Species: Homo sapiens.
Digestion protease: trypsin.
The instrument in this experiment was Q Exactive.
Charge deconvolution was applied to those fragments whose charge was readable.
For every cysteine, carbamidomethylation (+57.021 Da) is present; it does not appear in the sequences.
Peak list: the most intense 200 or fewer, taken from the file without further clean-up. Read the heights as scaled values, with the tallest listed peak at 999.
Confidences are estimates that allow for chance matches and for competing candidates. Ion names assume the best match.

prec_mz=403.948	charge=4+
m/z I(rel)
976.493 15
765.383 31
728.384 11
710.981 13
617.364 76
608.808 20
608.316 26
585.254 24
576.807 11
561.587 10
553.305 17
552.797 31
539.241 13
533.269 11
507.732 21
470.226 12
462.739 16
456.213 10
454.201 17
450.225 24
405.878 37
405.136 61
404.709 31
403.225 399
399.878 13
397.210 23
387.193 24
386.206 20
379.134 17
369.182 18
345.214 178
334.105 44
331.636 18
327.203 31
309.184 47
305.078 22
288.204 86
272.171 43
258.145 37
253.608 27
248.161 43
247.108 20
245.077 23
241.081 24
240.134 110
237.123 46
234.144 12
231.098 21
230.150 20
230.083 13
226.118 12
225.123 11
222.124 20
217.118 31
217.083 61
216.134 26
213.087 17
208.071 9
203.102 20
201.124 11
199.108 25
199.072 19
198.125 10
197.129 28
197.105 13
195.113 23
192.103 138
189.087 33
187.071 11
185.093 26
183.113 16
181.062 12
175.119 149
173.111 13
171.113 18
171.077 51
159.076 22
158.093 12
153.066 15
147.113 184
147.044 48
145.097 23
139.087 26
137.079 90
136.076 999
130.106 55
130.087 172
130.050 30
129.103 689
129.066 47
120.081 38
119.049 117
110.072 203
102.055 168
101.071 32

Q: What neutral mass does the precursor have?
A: With 1.00728 as the proton mass, (m/z − 1.00728) × 4 = 1611.763 Da.

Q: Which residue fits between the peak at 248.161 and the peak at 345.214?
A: The gap equals 97.053 and corresponds to proline (P), which has a residue mass of 97.053.

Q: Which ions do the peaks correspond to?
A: {"147.113": "y1", "248.161": "y2", "345.214": "y3", "173.111": "y3++", "617.364": "y6", "309.184": "y6++", "976.493": "y9", "552.797": "y10++", "450.225": "y12+++", "129.103": "y1-H2O", "130.087": "y1-NH3", "230.150": "y2-H2O", "327.203": "y3-H2O", "608.316": "y11-H2O++", "608.808": "y11-NH3++", "247.108": "b2-H2O", "237.123": "a2", "102.055": "imm E", "136.076": "imm Y", "130.106": "y1-H2O isotope", "137.079": "imm Y isotope"}

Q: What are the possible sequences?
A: {"YTDEKETEGSKPTK": "99%"}

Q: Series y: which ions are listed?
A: y1, y2, y3, y6, y9, y10 and y12.